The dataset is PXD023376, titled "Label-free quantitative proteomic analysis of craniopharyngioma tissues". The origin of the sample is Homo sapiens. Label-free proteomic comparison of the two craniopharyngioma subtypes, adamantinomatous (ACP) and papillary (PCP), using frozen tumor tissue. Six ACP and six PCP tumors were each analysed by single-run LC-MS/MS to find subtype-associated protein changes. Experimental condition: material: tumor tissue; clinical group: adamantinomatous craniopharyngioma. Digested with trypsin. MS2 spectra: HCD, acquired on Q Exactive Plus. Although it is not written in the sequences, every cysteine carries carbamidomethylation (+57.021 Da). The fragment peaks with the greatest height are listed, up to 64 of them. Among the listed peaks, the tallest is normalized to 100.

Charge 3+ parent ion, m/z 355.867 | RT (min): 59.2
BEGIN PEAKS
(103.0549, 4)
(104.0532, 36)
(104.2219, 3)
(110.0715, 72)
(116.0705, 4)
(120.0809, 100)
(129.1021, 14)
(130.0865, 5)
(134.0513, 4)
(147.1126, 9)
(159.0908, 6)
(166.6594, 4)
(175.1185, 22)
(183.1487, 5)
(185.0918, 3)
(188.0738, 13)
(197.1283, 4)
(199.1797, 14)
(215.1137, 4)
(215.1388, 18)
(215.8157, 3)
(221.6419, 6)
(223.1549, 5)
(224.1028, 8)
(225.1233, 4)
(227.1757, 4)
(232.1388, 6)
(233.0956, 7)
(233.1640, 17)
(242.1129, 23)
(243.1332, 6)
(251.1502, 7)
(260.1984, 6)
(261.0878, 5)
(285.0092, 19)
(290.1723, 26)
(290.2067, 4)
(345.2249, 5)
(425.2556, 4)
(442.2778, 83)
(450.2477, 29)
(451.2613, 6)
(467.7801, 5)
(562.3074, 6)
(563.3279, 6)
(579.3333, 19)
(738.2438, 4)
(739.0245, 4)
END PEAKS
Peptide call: MELLHPLGR
Certainty: 0.99
Modified residues: none | Monoisotopic mass: 1064.5801 Da | Explained intensity: 54% | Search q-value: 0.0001 | Protein match: Methylmalonyl-CoA epimerase, mitochondrial (MCEE, Q96PE7) | Residues: 96-104 | Taxon: Homo sapiens | Precursor neutral mass: 1064.579 Da
Labelled peaks:
104.0532: immonium M
110.0715: immonium H
175.1185: y(1)
199.1797: internal LL-CO
215.1137: y(2)-NH3
215.1388: internal EL-CO
221.6419: y(4)^2
223.1549: internal LH-CO
225.1233: internal EL-H2O
227.1757: internal LL
232.1388: y(2)
233.0956: a(2)
243.1332: internal EL
251.1502: internal LH
261.0878: b(2)
290.1723: y(5)^2
345.2249: y(3)
425.2556: y(4)-NH3
442.2778: y(4)
467.7801: y(8)^2
562.3074: y(5)-NH3
579.3333: y(5)